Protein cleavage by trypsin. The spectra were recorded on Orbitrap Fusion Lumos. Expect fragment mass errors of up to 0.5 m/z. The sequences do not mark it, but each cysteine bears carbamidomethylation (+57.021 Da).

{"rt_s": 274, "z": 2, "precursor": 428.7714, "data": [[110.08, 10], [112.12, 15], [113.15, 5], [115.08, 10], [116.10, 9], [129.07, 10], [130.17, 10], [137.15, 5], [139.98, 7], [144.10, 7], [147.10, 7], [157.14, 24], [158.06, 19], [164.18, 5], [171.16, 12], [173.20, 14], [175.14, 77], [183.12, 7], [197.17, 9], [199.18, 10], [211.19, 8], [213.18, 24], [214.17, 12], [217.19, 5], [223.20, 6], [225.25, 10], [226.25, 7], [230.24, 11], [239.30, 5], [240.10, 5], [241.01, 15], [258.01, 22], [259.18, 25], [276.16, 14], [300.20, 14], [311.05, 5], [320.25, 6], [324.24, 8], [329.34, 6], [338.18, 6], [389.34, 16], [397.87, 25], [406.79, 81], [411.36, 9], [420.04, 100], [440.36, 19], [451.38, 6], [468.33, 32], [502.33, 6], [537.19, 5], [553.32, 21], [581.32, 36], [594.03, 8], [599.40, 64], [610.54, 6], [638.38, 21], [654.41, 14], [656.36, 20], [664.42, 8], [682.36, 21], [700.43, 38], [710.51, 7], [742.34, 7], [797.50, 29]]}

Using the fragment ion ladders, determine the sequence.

For the precursor at m/z 428.7714 in charge state 2+, the neutral mass is 855.528 Da.

y series, read from the C-terminus, starting from water plus a proton (19.018):
y1 175.14: +156.12 = R
y2 276.16: +101.02 = T
y3 389.34: +113.18 = L/I
y4 502.33: +112.99 = L/I
y5 599.40: +97.07 = P
y6 700.43: +101.03 = T
End of the y ladder to MH+: 156.11 = R

Series: b; read from: N-terminus; start: a proton (1.007):
b? 468.33: +467.32 = an open gap
b? 581.32: +112.99 = L/I
b? 682.36: +101.04 = T
Last b ion to MH+ minus water: 156.16 = R

Peptide match RTPLLTR; calc. mass 855.529 Da. The mass differences alone cannot distinguish L from I.

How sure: 99%
Peak identities: 129.07 a1, 157.14 y1-H2O, 175.14 y1, 230.24 a2, 240.10 b2-H2O, 259.18 y2-NH3, 276.16 y2, 300.20 y5 2+, 338.18 b3-NH3, 389.34 y3, 420.04 prec-H2O 2+, 451.38 b4-NH3, 468.33 b4, 502.33 y4, 581.32 b5, 599.40 y5, 654.41 a6, 664.42 b6-H2O, 682.36 b6, 700.43 y6